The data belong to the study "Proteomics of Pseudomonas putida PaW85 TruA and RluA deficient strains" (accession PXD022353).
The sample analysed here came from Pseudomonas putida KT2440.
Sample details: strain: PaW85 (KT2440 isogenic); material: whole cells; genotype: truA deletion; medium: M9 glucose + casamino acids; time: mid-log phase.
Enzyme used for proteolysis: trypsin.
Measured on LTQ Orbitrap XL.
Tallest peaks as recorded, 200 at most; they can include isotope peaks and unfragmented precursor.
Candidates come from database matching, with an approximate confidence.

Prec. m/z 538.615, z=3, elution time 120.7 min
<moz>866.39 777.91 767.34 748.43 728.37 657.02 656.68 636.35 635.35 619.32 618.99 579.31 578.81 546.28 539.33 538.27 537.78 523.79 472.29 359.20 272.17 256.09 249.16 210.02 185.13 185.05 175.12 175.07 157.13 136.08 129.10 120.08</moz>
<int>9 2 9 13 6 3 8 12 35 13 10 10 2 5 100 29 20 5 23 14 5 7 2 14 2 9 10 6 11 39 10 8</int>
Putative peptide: EHGVQSEVLYLSPR
Posterior probability: 99%
Theoretical neutral mass: 1612.8209 Da | Share of listed intensity explained: 38% | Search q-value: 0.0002 | Source protein: Glycosyl transferase (wbpZ, Q88LX5) | Residues: 32-45 | Order not fixed by the main ion series: E1-E7
What each peak is: 136.08: Y immonium | 175.12: y1 | 272.17: y2 | 359.20: y3 | 472.29: y4 | 619.32: b11-H2O++ | 635.35: y5 | 748.43: y6 | 767.34: b7 | 866.39: b8